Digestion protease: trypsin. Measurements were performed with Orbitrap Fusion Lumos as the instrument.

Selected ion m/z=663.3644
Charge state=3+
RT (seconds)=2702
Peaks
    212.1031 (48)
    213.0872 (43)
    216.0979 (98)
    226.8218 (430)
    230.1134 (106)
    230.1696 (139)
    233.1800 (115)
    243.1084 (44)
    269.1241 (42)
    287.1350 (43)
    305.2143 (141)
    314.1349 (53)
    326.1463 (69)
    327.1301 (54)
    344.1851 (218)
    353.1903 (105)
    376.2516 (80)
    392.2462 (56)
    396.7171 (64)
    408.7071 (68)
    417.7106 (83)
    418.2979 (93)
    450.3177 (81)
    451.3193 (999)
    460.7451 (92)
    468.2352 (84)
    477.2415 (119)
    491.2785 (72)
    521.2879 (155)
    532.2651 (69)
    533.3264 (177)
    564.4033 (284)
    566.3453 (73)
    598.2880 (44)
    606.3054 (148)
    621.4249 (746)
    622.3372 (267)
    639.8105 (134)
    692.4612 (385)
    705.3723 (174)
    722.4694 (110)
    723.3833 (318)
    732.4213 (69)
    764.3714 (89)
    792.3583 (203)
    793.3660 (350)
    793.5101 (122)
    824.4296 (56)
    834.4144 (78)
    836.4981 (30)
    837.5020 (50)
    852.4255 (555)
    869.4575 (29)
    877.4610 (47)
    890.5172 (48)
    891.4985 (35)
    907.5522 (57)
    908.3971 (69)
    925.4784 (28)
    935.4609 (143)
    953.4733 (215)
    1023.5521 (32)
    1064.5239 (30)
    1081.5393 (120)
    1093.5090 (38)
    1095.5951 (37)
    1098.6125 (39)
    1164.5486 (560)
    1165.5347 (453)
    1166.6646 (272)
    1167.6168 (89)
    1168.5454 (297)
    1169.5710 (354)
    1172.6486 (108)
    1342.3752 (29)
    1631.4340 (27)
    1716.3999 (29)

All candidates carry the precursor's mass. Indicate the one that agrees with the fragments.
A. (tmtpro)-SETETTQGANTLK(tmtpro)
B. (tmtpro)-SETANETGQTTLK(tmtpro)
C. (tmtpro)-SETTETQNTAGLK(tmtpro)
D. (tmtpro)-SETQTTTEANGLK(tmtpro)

C

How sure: 99%
Assigned peaks: 451.3193 (y1) | 621.4249 (y3) | 852.4255 (b5) | 692.4612 (y4) | 723.3833 (b4) | 564.4033 (y2) | 622.3372 (b3) | 953.4733 (b6) | 705.3723 (b4-H2O) | 521.2879 (b2) | 935.4609 (b6-H2O) | 305.2143 (cleaved tag) | 793.5101 (y5) | 1081.5393 (b7) | 230.1134 (internal-TQ) | 216.0979 (internal-NT) | 834.4144 (b5-H2O) | 907.5522 (y6) | 392.2462 (b1) | 824.4296 (a5) | 890.5172 (y6-NH3) | 212.1031 (internal-TQ-H2O) | 243.1084 (internal-QN) | 287.1350 (internal-NTA) | 269.1241 (internal-NTA-H2O) | 925.4784 (a6)